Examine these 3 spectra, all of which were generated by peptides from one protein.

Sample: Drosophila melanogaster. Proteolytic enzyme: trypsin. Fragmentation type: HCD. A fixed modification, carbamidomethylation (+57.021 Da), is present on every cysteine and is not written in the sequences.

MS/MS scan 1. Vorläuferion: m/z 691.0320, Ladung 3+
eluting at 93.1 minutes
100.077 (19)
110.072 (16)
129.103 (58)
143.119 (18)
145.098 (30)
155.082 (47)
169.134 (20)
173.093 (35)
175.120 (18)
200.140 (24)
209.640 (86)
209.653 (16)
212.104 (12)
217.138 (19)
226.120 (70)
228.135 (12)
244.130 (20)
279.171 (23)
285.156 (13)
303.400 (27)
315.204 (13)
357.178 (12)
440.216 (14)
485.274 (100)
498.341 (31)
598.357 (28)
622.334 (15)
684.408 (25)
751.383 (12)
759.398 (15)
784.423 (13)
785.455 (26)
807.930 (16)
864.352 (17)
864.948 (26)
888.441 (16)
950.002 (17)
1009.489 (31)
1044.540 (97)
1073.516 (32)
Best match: ATAVNLEEAKPYADIPGPSK, very high, 99%
Identified fragments: y5 (485.27) | y10 (1044.54) | b3-H2O (226.12) | y1-H2O (129.10) | b2-H2O (155.08) | b2 (173.09) | a2 (145.10) | y6 (598.36) | y16++ (864.95) | AK internal (200.14) | b3 (244.13) | y18++ (950.00) | y15++ (807.93) | b5-NH3 (440.22) | AVN internal (285.16) | y8 (784.42) | NLE internal (357.18) | NL internal (228.14) | y14++ (751.38)

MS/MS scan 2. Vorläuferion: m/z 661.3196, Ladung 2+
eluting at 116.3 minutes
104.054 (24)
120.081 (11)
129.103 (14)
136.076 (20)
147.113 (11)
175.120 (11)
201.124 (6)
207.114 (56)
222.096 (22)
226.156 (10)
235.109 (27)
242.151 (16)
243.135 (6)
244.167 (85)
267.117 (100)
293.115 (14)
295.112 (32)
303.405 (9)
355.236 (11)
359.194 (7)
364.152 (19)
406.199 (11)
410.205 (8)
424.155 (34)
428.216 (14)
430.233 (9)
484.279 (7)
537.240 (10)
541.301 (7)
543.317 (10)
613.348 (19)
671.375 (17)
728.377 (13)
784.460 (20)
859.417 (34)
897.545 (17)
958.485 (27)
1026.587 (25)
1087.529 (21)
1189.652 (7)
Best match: SFEVMDYFKR, very high, 99%
Identified fragments: a2 (207.11) | y6 (859.42) | b2 (235.11) | y7 (958.49) | immonium M (104.05) | y8 (1087.53) | immonium Y (136.08) | y4 (613.35) | b3 (364.15) | y5 (728.38) | y1 (175.12) | immonium F (120.08)
Likely co-fragmented peptide: MYELIQIADPK (2+, m/z 660.85): y1 (147.11) | y2 (244.17) | b2 (295.11) | y3 (359.19) | b3 (424.16) | y4 (430.23) | b4 (537.24) | y5 (543.32) | y6 (671.38) | y7 (784.46) | y8 (897.55) | y9 (1026.59) | y10 (1189.65)

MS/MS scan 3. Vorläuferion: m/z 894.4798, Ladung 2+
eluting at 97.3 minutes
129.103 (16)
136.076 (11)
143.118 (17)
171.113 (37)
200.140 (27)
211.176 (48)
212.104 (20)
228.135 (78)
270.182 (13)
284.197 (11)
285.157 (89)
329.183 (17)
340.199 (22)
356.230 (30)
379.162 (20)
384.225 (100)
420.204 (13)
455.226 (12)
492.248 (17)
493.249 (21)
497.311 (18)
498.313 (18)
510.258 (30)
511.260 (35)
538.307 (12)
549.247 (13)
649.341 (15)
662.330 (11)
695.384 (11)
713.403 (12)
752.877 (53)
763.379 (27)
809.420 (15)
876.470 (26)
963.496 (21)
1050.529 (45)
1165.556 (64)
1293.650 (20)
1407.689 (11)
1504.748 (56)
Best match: GILPNKDSSLTIENMR, high, 90%
Identified fragments: y10 (1165.56) | y13 (1504.75) | y13++ (752.88) | y9 (1050.53) | b2 (171.11) | y6 (763.38) | y7 (876.47) | PNK internal (340.20) | y8 (963.50) | y11 (1293.65) | a2 (143.12) | y14++ (809.42) | y4 (549.25) | y3 (420.20) | PNKD internal (455.23) | y12 (1407.69) | b3 (284.20) | y5 (662.33)

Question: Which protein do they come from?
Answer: Probable cytochrome P450 12e1, mitochondrial (Cyp12e1, Q9VGZ0).

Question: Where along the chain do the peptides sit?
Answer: ATAVNLEEAKPYADIPGPSK (27-46), SFEVMDYFKR (113-122), GILPNKDSSLTIENMR (355-370).

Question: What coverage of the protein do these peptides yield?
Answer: In residues: 46 of 522, or 9%.